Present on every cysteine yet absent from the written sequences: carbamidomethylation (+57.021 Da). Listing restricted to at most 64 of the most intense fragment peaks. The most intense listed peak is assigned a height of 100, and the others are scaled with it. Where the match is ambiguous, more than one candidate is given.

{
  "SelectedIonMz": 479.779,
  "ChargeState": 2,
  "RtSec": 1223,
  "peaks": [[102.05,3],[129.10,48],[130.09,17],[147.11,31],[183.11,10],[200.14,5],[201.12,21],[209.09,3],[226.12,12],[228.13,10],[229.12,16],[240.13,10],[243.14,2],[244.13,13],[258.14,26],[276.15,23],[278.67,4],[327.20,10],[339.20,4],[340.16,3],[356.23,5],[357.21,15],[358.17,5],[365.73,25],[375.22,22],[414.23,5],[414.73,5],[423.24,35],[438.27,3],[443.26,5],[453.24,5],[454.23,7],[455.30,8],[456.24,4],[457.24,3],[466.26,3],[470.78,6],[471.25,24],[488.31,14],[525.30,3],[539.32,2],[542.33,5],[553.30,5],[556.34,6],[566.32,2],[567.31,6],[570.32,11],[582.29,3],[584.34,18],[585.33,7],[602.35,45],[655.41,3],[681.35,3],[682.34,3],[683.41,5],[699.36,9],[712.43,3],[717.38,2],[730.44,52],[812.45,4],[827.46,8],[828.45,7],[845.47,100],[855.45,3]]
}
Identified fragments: Imm-E (102.05) | y1-18 (129.10) | y1-17 (130.09) | y1 (147.11) | int(NI-28) (200.14) | a2 (201.12) | int(NI) (228.13) | b2 (229.12) | int(KN) (243.14) | int(DK) (244.13) | y2-18 (258.14) | y2 (276.15) | int(NIV) (327.20) | b3-18 (339.20) | int(KNI) (356.23) | b3 (357.21) | int(DKN) (358.17) | y6^2 (365.73) | y3 (375.22) | y7-18^2 (414.23) | y7-17^2 (414.73) | y7^2 (423.24) | a4 (443.26) | b4-18 (453.24) | b4-17 (454.23) | int(KNIV) (455.30) | int(NIVE) (456.24) | prec-18^2 (470.78) | b4 (471.25) | y4 (488.31) | a5 (556.34) | b5-18 (566.32) | b5-17 (567.31) | b5 (584.34) | y5 (602.35) | a6 (655.41) | b6 (683.41) | y6-18 (712.43) | y6 (730.44) | b7 (812.45) | y7-18 (827.46) | y7-17 (828.45) | y7 (845.47)
Ranked matches:
- IDKNIVEK - 99%
Modified residues: none
Monoisotopic mass: 957.5495 Da
Bond coverage: 7 of 7
Precursor neutral mass: 957.543 Da
Residues whose order the peaks leave open: none

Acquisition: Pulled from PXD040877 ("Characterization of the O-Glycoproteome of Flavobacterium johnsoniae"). The analysed material came from Flavobacterium johnsoniae UW101. The study characterises the O-glycoproteome of the gliding Bacteroidota bacterium Flavobacterium johnsoniae, identifying glycosylation sites and the major glycan structure. Cells were fractionated into membrane (cell envelope), soluble and culture fluid fractions. Each fraction was separated by SDS-PAGE into 12 bands and analysed. The sample: strain: UW101; material: soluble fraction; extract: SDS-PAGE gel bands, trypsin digest. Cleaved with trypsin. MS instrument: Orbitrap Fusion Lumos.